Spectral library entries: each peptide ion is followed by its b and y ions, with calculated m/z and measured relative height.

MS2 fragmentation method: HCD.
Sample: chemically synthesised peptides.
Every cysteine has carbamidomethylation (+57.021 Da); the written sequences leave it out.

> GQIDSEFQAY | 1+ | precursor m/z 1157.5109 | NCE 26
182.081 4 y1
186.087 18 b2
299.171 9 b3
381.177 13 y3
414.198 20 b4
501.230 13 b5
528.245 21 y4
630.273 53 b6
657.288 5 y5
744.320 6 y6
777.341 65 b7
859.347 3 y7
905.400 66 b8
972.431 8 y8
976.437 100 b9

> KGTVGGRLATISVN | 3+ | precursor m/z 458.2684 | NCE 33
133.061 100 y1
186.124 4 b2
232.129 5 y2
287.171 1 b3
319.161 1 y3
328.696 1 b7^2
385.238 1 b8^2
386.240 2 b4
420.756 4 b9^2
443.261 1 b5
471.280 19 b10^2
527.822 13 b11^2
543.817 1 y11^2
571.338 26 b12^2
604.330 1 y6
620.872 2 b13^2
656.384 1 b7
769.468 1 b8
840.505 1 b9
941.553 2 b10
1054.637 1 b11
1141.669 2 b12

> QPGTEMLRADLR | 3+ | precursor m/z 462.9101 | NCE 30
175.119 9 y1
288.203 100 y2
315.688 3 y5^2
372.230 7 y6^2
403.230 1 y3
437.750 19 y7^2
474.267 3 y4
502.271 23 y8^2
552.795 7 y9^2
581.306 62 y10^2
606.806 3 b11^2
629.832 5 y11^2

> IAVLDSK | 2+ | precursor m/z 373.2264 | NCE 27
147.113 6 y1
185.128 42 b2
234.145 51 y2
281.166 2 y5^2
284.197 6 b3
349.172 26 y3
462.256 32 y4
512.308 1 b5
561.324 82 y5
632.361 100 y6

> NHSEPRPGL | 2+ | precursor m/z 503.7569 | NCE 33
132.102 1 y1
252.109 60 b2
286.176 10 y3
339.141 6 b3
361.172 1 b6^2
442.277 1 y4
446.735 30 y8^2
468.184 5 b4
539.330 72 y5
668.373 21 y6
721.338 2 b6
755.405 100 y7
892.464 1 y8

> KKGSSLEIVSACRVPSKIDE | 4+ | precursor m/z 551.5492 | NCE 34
129.102 34 b2^2
148.060 14 y1
201.127 5 b6^3
257.197 6 b2
263.087 13 y2
301.187 5 b6^2
344.679 2 y6^2
365.708 17 b7^2
376.171 5 y3
401.251 3 b4
422.250 11 b8^2
454.234 2 y12^3
471.785 2 b9^2
488.283 8 b5
504.266 5 y4
515.301 1 b10^2
550.819 4 b11^2
552.279 22 y9^2
587.798 20 y10^2
591.298 3 y5
601.367 16 b6
631.314 100 y11^2
680.848 69 y12^2
688.351 16 y6
708.885 1 b13^2
730.409 46 b7
737.390 20 y13^2
787.420 4 y7
801.911 6 y14^2
843.493 16 b8
858.453 2 y15^2
1103.551 1 y9
1174.589 2 y10
1261.620 3 y11

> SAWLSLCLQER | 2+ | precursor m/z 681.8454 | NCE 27
159.076 4 b2
175.119 12 y1
345.156 42 b3
458.240 17 b4
509.771 3 y8^2
545.272 13 b5
602.811 27 y9^2
705.335 34 y5
818.419 46 y6
905.451 100 y7
1018.535 32 y8

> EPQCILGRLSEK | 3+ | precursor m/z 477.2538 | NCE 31
147.113 17 y1
182.097 1 y3^2
276.155 2 y2
316.690 4 y5^2
345.201 69 y6^2
363.187 5 y3
401.743 100 y7^2
458.285 48 y8^2
476.271 2 y4
538.300 93 y9^2
602.329 28 y10^2
650.856 2 y11^2
689.394 27 y6
802.478 35 y7
915.562 7 y8

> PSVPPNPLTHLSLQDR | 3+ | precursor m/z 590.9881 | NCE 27
175.119 3 y1
185.092 13 b2
266.148 15 y4^2
284.160 9 b3
381.213 1 b4
434.735 2 y7^2
478.266 1 b5
485.259 2 y8^2
520.780 1 b10^2
592.309 2 b6
618.321 4 y5
647.349 1 y11^2
695.875 12 y12^2
731.405 2 y6
744.402 100 y13^2
793.936 7 y14^2
837.452 6 y15^2
868.464 1 y7
969.511 2 y8
1179.648 1 y10

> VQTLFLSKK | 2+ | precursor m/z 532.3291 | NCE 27
147.113 8 y1
228.134 73 b2
275.208 4 y2
329.182 14 b3
362.240 8 y3
368.242 1 y6^2
418.766 3 y7^2
442.266 2 b4
459.276 1 b8^2
475.324 8 y4
482.795 28 y8^2
589.334 2 b5
622.392 18 y5
702.419 1 b6
735.476 17 y6
789.451 1 b7
836.524 100 y7
917.545 1 b8
964.583 6 y8

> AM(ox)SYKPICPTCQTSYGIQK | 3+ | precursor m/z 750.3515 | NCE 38
147.113 39 y1
219.080 85 b2
275.171 82 y2
306.112 46 b3
388.255 19 y3
445.277 100 y4
469.175 18 b4
484.222 6 b8^2
597.270 6 b5
608.340 50 y5
641.808 9 y11^2
694.323 18 b6
695.372 65 y6
796.420 79 y7
807.407 42 b7
924.479 37 y8
967.438 48 b8
1084.509 62 y9
1185.557 17 y10
1282.610 47 y11

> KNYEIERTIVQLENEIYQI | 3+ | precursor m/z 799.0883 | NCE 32
132.102 10 y1
136.074 100 imm Y
260.160 27 y2
423.224 14 y3
574.309 3 b9^2
623.843 10 b10^2
687.872 23 b11^2
744.414 22 b12^2
808.936 34 b13^2
809.944 11 y13^2
865.957 32 b14^2
930.479 81 b15^2
987.021 18 b16^2
1068.552 4 b17^2
1132.582 5 b18^2
1246.679 9 b10
1374.738 5 b11